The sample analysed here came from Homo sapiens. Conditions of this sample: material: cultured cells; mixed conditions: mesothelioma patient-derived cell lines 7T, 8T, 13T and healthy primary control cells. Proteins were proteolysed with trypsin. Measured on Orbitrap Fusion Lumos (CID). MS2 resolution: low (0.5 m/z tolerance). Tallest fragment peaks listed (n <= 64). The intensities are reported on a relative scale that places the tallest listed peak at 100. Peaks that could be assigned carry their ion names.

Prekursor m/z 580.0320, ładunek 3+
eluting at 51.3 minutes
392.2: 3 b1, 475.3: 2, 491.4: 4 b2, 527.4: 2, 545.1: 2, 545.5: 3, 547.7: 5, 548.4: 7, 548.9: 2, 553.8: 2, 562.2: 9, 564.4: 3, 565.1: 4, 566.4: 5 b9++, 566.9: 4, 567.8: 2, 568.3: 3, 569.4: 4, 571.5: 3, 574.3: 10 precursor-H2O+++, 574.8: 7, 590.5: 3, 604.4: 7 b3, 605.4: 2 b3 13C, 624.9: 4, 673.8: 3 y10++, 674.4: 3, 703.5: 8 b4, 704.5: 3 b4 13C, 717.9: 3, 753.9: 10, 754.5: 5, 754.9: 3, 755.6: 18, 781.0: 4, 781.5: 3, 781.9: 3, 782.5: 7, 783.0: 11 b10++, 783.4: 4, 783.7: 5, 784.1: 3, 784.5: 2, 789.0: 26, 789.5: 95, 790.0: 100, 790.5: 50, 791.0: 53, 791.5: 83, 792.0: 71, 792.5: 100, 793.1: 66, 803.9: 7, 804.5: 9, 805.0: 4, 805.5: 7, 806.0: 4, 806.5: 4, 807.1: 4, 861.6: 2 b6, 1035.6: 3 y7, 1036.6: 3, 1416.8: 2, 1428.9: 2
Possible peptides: {"(+304.21)-SVLVSAGNVK(+304.21)R": 0.90}
Mods: a TMTpro tag on the N-terminus and a TMTpro tag on K10
Precursor error: -0.9 ppm
Share of listed intensity explained: 7%
Backbone bonds with an ion: 7 of 10
Source protein: Cytoplasmic dynein 1 heavy chain 1 (DYNC1H1, Q14204)
Species: Homo sapiens